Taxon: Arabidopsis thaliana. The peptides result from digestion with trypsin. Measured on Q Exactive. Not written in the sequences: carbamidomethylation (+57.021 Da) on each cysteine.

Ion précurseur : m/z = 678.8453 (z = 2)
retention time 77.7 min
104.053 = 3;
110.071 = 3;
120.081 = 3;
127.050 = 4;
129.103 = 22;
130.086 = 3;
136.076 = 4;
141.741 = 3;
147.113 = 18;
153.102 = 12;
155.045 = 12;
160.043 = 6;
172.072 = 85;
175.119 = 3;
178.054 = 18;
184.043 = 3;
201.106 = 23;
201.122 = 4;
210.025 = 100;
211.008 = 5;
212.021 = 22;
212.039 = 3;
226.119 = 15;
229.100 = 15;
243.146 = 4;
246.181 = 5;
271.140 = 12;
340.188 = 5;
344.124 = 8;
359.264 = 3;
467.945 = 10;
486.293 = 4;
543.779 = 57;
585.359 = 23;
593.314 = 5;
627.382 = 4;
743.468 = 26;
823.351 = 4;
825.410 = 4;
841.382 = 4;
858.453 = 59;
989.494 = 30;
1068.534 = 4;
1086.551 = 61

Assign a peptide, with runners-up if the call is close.
GNVPMN(+0.98)GTPEIVK (0.95)

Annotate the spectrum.
104.053 = immonium M | 129.103 = y1-H2O | 130.086 = y1-NH3 | 147.113 = y1 | 155.045 = b2-NH3 | 172.072 = b2 | 201.106 = int(PM-CO) | 229.100 = int(PM) | 243.146 = a3 | 246.181 = y2 | 271.140 = b3 | 340.188 = int(PEI) | 344.124 = int(PMN(+0.98)) | 359.264 = y3 | 543.779 = y10^2+ | 585.359 = y5 | 593.314 = y11^2+ | 858.453 = y8 | 989.494 = y9 | 1068.534 = y10-H2O | 1086.551 = y10